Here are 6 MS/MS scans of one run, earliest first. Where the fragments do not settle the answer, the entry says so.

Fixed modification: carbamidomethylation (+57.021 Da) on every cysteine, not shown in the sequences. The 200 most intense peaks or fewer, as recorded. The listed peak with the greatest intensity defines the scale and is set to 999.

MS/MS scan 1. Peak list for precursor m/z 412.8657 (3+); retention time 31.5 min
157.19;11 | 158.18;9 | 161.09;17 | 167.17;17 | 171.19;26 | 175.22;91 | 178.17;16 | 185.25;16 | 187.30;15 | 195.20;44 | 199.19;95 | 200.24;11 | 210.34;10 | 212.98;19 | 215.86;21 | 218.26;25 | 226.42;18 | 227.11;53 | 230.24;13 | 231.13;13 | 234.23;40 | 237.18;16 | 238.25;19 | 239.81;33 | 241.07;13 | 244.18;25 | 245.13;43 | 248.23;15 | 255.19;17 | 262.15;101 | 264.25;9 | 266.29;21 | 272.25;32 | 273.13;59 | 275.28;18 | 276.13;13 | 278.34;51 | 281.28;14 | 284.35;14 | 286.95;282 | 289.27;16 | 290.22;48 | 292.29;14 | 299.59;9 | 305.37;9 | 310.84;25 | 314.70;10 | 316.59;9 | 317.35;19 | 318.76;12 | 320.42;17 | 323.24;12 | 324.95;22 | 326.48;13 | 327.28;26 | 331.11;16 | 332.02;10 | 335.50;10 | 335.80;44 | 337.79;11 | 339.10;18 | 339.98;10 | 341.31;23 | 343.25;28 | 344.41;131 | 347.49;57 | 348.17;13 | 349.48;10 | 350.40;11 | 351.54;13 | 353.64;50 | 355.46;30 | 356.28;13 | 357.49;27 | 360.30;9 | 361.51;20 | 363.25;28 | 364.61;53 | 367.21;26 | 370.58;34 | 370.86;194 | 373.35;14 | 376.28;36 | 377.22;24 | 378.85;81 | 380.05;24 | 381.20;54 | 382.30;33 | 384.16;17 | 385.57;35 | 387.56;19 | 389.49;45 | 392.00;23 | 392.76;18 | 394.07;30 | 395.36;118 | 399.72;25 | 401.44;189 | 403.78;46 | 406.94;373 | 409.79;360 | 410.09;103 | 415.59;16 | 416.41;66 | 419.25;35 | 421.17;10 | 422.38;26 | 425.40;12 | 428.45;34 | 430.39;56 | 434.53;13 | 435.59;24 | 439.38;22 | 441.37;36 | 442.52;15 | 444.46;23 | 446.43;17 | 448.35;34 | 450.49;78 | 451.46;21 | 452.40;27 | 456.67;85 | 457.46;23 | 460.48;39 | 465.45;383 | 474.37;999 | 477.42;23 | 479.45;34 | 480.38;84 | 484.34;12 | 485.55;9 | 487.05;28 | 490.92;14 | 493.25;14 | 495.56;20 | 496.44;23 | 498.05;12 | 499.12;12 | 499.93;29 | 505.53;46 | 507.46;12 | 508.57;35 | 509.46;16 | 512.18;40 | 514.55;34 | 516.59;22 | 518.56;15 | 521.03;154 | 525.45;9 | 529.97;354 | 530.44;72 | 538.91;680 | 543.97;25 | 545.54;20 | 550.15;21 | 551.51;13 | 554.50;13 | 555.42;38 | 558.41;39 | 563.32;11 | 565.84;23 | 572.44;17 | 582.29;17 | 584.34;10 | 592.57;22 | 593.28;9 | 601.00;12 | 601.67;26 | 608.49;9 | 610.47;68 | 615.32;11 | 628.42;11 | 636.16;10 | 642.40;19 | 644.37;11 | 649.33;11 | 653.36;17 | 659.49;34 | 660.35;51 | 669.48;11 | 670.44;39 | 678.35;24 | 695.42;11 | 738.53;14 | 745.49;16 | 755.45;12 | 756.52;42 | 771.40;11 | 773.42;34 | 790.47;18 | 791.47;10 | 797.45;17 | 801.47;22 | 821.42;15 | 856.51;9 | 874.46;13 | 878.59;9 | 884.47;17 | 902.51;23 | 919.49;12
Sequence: CEEMDRKLR (prob. 98%)
Bonds covered: 6 of 8; Organism: Pogona vitticeps; Observed mass: 1235.575 Da
Marked peaks: [(474.37, "y7^2"), (538.91, "y8^2"), (465.45, "y7-H2O^2"), (406.94, "p-H2O^3"), (409.79, "y6^2"), (529.97, "y8-H2O^2"), (286.95, "y4^2"), (344.41, "y5^2"), (262.15, "a2"), (175.22, "y1"), (290.22, "b2"), (419.25, "b3"), (550.15, "b4")]

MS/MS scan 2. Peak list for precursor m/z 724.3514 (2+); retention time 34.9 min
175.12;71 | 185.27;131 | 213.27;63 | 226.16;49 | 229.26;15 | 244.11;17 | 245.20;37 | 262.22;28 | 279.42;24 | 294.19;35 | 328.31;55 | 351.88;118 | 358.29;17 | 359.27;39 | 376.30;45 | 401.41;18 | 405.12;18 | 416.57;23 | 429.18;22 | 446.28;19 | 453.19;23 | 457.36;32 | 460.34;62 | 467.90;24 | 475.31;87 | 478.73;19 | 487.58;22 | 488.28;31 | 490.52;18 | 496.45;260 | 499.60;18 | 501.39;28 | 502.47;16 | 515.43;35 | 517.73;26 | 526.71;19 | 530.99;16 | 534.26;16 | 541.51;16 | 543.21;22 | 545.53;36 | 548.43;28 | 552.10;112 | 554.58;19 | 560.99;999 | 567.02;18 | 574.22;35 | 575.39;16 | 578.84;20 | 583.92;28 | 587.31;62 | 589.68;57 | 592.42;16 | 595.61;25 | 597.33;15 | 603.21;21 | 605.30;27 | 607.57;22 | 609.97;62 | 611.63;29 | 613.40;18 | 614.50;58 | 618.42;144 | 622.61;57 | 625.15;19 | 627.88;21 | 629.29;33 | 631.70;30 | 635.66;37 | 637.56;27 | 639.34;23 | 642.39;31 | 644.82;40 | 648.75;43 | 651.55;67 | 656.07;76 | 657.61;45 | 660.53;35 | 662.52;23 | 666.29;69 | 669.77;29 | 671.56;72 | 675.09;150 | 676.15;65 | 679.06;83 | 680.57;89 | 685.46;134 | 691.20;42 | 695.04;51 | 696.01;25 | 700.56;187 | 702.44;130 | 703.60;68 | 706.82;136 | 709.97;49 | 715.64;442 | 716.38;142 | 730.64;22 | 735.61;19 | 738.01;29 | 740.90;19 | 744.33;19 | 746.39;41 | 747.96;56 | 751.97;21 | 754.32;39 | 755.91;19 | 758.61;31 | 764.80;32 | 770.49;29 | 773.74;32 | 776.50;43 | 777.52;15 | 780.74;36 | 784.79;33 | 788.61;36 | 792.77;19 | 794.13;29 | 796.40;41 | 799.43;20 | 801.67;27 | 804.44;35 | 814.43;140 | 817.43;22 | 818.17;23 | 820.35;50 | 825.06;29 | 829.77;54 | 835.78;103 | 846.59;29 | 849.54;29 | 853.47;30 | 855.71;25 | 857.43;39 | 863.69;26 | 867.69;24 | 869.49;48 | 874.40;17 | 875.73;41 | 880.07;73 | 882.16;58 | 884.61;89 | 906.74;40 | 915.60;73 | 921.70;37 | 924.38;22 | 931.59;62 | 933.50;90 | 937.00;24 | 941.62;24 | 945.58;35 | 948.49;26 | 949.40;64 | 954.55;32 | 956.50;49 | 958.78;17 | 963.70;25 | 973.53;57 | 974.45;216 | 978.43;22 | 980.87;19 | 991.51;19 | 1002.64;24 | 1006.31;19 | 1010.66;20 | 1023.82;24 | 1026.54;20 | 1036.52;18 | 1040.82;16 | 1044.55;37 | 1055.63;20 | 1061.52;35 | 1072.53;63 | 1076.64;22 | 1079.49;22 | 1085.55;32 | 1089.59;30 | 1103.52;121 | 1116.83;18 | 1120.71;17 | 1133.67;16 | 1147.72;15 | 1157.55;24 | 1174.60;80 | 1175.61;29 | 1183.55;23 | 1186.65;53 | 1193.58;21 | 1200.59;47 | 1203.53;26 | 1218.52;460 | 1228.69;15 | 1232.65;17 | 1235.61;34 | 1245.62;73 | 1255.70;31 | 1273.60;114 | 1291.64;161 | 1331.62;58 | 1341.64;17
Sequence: no peptide assigned
Observed mass: 1446.688 Da

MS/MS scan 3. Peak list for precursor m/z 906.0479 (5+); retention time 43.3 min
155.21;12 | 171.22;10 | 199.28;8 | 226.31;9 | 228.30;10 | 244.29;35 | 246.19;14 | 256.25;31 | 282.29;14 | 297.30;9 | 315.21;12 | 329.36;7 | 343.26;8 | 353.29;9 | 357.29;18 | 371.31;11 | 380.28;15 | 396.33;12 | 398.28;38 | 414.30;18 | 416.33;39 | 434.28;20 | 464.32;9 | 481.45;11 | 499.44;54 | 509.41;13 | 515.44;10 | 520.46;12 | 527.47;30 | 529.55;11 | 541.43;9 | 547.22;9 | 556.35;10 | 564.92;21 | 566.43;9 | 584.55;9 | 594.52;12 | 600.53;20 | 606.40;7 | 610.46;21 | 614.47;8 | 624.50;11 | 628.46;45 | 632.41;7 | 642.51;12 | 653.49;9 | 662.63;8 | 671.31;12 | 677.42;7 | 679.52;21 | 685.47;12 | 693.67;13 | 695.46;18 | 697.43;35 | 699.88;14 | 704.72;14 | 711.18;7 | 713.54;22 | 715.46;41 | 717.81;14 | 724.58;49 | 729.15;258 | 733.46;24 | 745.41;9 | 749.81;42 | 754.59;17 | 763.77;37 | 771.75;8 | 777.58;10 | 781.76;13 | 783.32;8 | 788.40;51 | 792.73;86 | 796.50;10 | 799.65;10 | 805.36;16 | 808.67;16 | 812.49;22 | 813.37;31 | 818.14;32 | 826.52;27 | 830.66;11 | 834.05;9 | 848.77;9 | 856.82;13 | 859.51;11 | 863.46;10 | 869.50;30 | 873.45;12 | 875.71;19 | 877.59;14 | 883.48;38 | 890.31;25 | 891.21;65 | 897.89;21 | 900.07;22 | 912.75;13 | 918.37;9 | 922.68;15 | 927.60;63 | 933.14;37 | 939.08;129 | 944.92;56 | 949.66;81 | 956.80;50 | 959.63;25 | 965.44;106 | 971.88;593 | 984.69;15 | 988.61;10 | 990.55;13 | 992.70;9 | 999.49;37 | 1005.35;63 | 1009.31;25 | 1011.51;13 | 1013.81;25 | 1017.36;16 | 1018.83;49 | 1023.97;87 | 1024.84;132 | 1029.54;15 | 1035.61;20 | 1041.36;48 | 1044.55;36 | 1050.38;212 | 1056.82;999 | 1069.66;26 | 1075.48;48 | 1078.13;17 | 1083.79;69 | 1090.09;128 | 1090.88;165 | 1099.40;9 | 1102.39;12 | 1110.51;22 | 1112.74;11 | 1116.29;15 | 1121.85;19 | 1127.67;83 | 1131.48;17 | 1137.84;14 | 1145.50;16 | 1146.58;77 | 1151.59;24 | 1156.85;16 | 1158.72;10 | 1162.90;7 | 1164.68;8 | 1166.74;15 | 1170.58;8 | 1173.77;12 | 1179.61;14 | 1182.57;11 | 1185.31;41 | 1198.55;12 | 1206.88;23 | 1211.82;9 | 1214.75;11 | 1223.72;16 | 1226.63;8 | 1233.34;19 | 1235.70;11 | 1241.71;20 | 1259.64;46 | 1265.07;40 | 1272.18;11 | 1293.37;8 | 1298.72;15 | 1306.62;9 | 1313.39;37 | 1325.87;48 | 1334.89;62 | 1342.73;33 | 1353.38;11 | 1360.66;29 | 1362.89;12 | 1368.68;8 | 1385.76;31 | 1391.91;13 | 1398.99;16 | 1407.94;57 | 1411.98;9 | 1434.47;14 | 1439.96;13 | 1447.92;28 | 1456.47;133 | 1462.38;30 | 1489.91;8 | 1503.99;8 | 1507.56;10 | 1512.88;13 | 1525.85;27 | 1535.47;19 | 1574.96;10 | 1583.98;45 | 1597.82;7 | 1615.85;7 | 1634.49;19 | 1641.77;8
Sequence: unknown
Observed mass: 4525.203 Da

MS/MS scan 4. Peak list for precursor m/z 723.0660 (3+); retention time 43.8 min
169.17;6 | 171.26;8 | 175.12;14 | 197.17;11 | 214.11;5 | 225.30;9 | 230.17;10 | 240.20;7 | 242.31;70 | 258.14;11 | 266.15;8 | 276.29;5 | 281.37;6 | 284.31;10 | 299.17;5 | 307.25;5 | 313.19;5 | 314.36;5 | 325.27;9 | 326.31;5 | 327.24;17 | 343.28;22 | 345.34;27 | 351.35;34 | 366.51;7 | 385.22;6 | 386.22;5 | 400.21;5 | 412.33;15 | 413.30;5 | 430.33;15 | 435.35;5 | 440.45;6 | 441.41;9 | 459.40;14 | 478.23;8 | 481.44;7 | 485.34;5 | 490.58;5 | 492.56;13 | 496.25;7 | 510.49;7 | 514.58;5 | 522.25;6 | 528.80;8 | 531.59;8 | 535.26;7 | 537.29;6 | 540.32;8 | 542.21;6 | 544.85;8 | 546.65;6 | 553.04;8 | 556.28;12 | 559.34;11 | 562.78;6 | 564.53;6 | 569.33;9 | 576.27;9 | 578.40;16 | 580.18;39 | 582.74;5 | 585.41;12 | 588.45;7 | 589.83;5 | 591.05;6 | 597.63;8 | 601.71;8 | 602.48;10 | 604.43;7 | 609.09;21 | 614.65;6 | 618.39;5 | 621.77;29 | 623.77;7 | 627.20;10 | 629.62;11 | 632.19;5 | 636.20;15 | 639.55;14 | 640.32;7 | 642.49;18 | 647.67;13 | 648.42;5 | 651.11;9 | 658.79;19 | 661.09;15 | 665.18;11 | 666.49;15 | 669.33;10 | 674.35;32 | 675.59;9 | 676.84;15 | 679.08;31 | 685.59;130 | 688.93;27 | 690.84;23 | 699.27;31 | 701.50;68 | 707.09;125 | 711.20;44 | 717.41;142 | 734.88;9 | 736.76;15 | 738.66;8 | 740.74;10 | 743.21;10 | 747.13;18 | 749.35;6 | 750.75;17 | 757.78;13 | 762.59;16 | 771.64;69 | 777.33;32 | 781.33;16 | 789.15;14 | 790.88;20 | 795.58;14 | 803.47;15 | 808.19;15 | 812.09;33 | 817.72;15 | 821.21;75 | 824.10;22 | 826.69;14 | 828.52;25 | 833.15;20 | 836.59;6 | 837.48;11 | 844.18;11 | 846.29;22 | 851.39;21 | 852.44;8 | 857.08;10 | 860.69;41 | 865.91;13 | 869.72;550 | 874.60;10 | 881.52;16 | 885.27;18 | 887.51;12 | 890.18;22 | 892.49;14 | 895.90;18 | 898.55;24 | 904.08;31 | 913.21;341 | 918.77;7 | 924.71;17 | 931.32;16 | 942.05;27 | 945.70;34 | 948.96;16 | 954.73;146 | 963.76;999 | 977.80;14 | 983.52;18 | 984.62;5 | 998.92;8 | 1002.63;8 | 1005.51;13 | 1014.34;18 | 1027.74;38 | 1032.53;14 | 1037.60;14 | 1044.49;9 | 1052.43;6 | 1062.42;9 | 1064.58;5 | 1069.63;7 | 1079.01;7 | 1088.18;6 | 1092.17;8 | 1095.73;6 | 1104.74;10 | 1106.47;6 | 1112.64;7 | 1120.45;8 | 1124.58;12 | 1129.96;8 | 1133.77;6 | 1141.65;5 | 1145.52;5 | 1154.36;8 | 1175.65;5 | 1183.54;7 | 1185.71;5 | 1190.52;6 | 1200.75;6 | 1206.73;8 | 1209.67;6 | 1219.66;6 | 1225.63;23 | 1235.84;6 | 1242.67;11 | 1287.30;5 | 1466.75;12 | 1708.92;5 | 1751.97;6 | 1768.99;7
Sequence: none found
Observed mass: 2166.176 Da

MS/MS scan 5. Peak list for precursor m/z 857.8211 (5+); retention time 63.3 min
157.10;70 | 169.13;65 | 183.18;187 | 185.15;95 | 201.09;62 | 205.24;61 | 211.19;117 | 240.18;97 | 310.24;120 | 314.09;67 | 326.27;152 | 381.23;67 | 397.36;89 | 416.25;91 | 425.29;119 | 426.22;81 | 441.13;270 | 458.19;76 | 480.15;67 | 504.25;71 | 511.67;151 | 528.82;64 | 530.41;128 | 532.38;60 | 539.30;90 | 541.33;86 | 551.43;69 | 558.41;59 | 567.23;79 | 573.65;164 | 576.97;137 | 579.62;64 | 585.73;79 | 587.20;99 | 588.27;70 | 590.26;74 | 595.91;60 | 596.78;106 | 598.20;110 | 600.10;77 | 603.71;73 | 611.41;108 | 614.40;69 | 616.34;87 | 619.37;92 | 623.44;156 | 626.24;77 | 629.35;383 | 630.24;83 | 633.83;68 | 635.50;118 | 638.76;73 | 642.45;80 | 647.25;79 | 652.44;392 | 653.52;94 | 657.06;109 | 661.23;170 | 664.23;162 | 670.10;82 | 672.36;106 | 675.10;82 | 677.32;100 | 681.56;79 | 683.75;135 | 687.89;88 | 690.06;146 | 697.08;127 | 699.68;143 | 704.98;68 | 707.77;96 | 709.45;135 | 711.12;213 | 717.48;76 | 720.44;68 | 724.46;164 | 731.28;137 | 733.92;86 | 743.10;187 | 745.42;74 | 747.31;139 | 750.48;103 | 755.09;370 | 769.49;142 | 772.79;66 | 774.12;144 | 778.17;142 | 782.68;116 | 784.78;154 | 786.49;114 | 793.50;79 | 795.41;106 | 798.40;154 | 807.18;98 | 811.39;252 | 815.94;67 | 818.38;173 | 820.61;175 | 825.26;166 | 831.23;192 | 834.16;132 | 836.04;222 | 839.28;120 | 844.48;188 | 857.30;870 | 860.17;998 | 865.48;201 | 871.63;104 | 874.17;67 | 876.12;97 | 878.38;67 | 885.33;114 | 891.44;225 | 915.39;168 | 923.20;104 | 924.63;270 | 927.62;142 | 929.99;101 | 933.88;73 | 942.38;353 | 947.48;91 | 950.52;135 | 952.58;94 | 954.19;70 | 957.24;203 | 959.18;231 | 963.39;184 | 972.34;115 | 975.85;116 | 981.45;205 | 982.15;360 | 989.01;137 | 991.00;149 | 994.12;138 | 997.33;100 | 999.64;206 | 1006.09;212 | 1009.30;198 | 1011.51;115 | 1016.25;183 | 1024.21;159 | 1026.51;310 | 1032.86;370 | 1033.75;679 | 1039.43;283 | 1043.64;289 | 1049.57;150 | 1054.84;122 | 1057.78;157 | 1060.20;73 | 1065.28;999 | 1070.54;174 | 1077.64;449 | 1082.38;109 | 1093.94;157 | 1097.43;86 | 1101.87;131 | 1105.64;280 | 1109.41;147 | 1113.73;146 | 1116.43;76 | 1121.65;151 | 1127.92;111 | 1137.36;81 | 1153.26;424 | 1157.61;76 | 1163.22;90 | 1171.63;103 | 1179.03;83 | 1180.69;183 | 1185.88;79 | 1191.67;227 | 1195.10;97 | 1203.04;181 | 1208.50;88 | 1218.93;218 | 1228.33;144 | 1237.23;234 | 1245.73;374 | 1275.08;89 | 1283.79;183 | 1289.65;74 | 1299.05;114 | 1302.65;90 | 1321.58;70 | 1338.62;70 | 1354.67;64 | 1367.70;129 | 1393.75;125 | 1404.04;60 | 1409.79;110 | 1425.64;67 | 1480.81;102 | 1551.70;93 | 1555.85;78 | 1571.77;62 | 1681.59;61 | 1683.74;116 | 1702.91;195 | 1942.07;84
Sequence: no confident match
Observed mass: 4284.069 Da

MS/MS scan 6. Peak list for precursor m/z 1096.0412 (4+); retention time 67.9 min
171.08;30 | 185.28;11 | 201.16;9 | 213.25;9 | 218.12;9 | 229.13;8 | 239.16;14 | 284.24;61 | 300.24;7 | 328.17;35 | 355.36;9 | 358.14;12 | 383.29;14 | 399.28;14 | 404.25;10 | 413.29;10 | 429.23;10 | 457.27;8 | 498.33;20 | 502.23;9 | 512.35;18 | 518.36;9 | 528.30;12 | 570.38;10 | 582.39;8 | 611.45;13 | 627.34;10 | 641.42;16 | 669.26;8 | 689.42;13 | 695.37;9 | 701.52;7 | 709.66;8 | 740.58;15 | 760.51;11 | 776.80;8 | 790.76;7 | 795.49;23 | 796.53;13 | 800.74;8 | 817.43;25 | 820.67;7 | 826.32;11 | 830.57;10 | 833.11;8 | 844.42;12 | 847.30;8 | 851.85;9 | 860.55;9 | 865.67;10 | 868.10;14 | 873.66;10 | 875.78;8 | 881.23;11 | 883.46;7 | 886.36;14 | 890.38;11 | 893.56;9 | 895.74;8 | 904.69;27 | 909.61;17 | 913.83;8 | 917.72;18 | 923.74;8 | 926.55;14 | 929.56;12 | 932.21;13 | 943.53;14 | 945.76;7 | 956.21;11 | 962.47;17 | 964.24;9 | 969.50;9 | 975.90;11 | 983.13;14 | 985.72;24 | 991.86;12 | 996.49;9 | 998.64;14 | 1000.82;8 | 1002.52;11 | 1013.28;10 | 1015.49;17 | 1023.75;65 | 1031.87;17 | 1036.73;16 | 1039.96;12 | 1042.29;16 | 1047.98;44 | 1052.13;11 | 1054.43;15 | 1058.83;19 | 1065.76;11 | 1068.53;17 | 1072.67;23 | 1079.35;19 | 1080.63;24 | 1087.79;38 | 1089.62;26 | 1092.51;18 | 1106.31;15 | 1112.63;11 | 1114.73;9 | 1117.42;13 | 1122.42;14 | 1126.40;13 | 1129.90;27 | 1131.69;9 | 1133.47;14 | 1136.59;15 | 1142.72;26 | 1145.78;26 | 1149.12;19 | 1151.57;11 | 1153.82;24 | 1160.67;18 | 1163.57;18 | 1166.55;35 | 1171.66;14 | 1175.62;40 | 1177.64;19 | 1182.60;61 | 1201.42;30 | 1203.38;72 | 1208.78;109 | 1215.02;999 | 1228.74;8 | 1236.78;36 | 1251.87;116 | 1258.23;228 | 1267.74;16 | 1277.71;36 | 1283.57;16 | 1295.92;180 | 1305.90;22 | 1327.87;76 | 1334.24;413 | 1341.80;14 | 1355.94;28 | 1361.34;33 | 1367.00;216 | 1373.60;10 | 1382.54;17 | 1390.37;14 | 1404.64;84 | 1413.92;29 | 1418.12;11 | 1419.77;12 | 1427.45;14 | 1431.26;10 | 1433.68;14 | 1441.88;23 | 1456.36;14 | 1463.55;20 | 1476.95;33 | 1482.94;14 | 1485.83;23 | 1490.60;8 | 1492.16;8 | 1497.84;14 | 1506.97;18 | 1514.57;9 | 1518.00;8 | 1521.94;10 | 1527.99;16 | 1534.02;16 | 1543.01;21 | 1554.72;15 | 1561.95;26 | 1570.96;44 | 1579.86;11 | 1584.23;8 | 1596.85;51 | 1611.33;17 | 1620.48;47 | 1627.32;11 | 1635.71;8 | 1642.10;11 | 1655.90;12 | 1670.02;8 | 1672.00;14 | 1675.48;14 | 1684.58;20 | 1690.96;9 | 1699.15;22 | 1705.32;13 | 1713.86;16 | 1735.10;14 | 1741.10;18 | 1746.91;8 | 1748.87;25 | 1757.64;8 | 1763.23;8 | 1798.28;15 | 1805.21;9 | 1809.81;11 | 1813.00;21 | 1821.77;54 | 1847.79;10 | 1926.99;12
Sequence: unknown
Observed mass: 4380.136 Da

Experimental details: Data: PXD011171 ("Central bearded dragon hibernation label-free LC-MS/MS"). Sample organism: Pogona vitticeps. The enzyme used for digestion was trypsin. Instrument | Orbitrap Fusion Lumos. Low-resolution MS/MS; allow 0.5 m/z on fragment masses.